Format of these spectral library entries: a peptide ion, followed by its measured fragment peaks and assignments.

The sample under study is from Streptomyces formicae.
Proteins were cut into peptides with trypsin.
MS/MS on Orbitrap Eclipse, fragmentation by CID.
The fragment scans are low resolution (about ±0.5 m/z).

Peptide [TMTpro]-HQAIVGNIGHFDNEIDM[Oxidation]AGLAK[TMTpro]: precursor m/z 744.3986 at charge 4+
343.23 → 45
388.30 → 29
451.31 → 585 "y1"
452.34 → 65 "y1 isotope"
521.39 → 31
522.36 → 660 "y2"
523.28 → 110 "y2 isotope"
564.32 → 26
565.80 → 35
569.37 → 36
569.90 → 42
603.39 → 33
613.02 → 37
615.31 → 30
635.46 → 71 "y3"
650.80 → 128 "b15+++"
683.82 → 33
687.07 → 24
688.94 → 65
689.51 → 85 "y16+++ or b16+++"
691.65 → 29
692.47 → 163 "y4"
693.54 → 48 "y4 isotope"
699.78 → 48
700.35 → 149
709.20 → 58
709.76 → 51
712.29 → 47
716.40 → 79
717.64 → 29
718.46 → 134
723.47 → 37
724.06 → 52
726.48 → 204 "a4"
727.25 → 32
732.71 → 91
733.31 → 41
735.33 → 74
735.76 → 77
761.63 → 116
762.10 → 201 "b18+++"
762.72 → 47
780.72 → 483 "b19+++"
781.24 → 919
808.99 → 68
809.53 → 247
818.58 → 998 "b20+++"
819.12 → 465
836.27 → 28
842.32 → 999 "b21+++"
842.83 → 463
918.89 → 60
919.40 → 59
919.90 → 26
975.57 → 84 "b15++"
976.00 → 54
976.46 → 29
1033.02 → 50
1033.49 → 30
1037.58 → 28
1106.99 → 26
1145.38 → 27
1146.40 → 25
1171.00 → 62
Probability: 98%

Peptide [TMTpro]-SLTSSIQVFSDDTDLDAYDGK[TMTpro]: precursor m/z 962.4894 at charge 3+
508.36 → 293 "y2"
554.24 → 224
560.83 → 321 "b8++"
623.35 → 739 "y3"
624.48 → 195 "y3 isotope"
677.57 → 149
758.90 → 146
786.46 → 999 "y4"
787.47 → 160 "y4 isotope"
819.91 → 184
841.51 → 144
843.31 → 201
843.82 → 298
846.73 → 144
857.49 → 456 "y5"
858.03 → 182
858.47 → 196
864.83 → 143
883.35 → 130 "y13++"
888.32 → 126
893.41 → 302 "b6"
896.77 → 213
898.16 → 136
910.59 → 203
914.09 → 165
917.57 → 146
927.80 → 148
928.14 → 290
936.52 → 227
942.99 → 191
944.49 → 186
944.84 → 286
945.41 → 461
947.11 → 137
951.04 → 185
972.51 → 396 "y6"
973.39 → 240 "y6 isotope"
980.34 → 138
1021.60 → 386 "b7"
1023.26 → 132
1042.06 → 160
1042.50 → 126
1050.44 → 441
1050.98 → 528 "b17++"
1051.47 → 268
1077.84 → 124
1079.63 → 138
1085.67 → 233 "y7"
1120.59 → 908 "b8"
1121.44 → 225 "b8 isotope"
1121.83 → 263
1123.49 → 244
1132.05 → 169
1132.56 → 395
1137.43 → 178
1172.12 → 146
1181.44 → 173
1218.60 → 187
1219.04 → 139
1258.39 → 155
1267.70 → 535 "b9"
1268.68 → 452 "b9 isotope"
1269.66 → 125
1355.75 → 179
Probability: 99%

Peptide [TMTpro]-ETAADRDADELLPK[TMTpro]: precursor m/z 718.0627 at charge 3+
451.32 → 122 "y1"
483.73 → 86
532.31 → 109 "b7++"
548.41 → 800 "y2"
549.42 → 109 "y2 isotope"
555.25 → 107
555.75 → 70
556.29 → 129
590.76 → 76
591.95 → 152
625.48 → 999 "b9++"
644.26 → 708
645.04 → 130
656.81 → 96
657.40 → 636
657.98 → 222
661.54 → 128 "y3"
665.35 → 129
665.98 → 136
674.29 → 113
680.87 → 341 "y9++"
681.47 → 99
682.52 → 100
683.22 → 371
685.47 → 149
689.80 → 169 "b10++"
690.39 → 140
691.62 → 85
692.12 → 143
698.39 → 84
700.21 → 615
700.75 → 258
701.53 → 111
703.38 → 80
708.85 → 204
709.62 → 81
746.35 → 193 "b11++"
746.84 → 111
774.55 → 87 "y4"
789.04 → 94
792.39 → 168 "b5"
802.93 → 655 "b12++"
803.49 → 332
859.97 → 75 "y13++"
860.44 → 73
884.87 → 149
885.47 → 173
903.66 → 319 "y5"
904.55 → 97 "y5 isotope"
961.97 → 99
989.50 → 68
995.92 → 187
996.55 → 574
997.07 → 447
997.55 → 264
998.04 → 817
998.53 → 665
999.03 → 325
999.55 → 260
1000.12 → 68
1012.65 → 86
1174.45 → 88
1604.87 → 149 "b12"
1605.83 → 78 "b12 isotope"
Probability: 99%

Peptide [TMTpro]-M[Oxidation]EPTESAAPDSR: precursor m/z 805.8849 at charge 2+
262.18 → 42 "y2"
581.30 → 26 "b2"
618.30 → 28
619.29 → 30
667.36 → 14
703.36 → 27 "y7"
724.32 → 14
744.26 → 14
746.20 → 21
753.35 → 80
762.38 → 57 "b4-NH3"
770.52 → 25
773.19 → 14
774.00 → 999
775.15 → 16
775.87 → 16
778.81 → 13
779.65 → 93 "b4"
784.05 → 36
785.26 → 15
787.65 → 36
788.34 → 177
789.27 → 34
793.72 → 18
796.94 → 73 "p-H2O++"
908.35 → 14
992.59 → 27
993.62 → 31
1030.50 → 37 "y10"
1137.57 → 28 "b8"
1141.61 → 17
1159.51 → 17
1285.66 → 41
1349.70 → 102 "b10"
1350.63 → 11 "b10 isotope"
1386.76 → 15
1450.57 → 15
1452.71 → 17
1453.68 → 15
1454.67 → 12
1455.64 → 26
Probability: 99%

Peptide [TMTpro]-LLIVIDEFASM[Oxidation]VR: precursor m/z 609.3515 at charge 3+
175.14 → 56 "y1"
245.09 → 84
261.14 → 58
274.14 → 271 "y2"
328.13 → 58
358.18 → 104
372.23 → 185 "b4++"
421.20 → 275 "y3"
422.19 → 89 "y3 isotope"
428.75 → 300
429.31 → 111
451.31 → 154
462.22 → 63
486.37 → 145 "b6++"
487.11 → 69
496.22 → 64
508.27 → 517 "y4"
509.21 → 125 "y4 isotope"
535.23 → 108
535.78 → 355
542.23 → 139 "y9++"
545.17 → 76
548.24 → 134
548.88 → 828
550.88 → 358 "b7++"
551.30 → 154
552.89 → 69
565.26 → 194
573.31 → 157
574.29 → 175
579.33 → 524 "y5"
580.26 → 77 "y5 isotope"
581.19 → 101
587.74 → 77
591.30 → 999
592.25 → 329
600.36 → 207
624.33 → 402 "b8++"
624.88 → 154
644.40 → 277 "b3"
645.57 → 67 "b3 isotope"
659.87 → 590 "b9++"
660.39 → 334
694.43 → 111 "b10-H2O++"
694.98 → 52
703.38 → 176 "b10++"
703.89 → 145
726.36 → 312 "y6"
727.47 → 66 "y6 isotope"
743.51 → 394 "b4"
744.42 → 95 "b4 isotope"
767.92 → 483 "b11-H2O++"
768.43 → 280
776.93 → 112 "b11++"
777.61 → 76
826.38 → 359 "b12++"
826.85 → 274
855.35 → 81 "y7"
856.60 → 288 "b5"
857.49 → 55 "b5 isotope"
957.50 → 87
970.43 → 161 "y8"
971.37 → 61 "y8 isotope"
1100.69 → 70 "b7"
Probability: 99%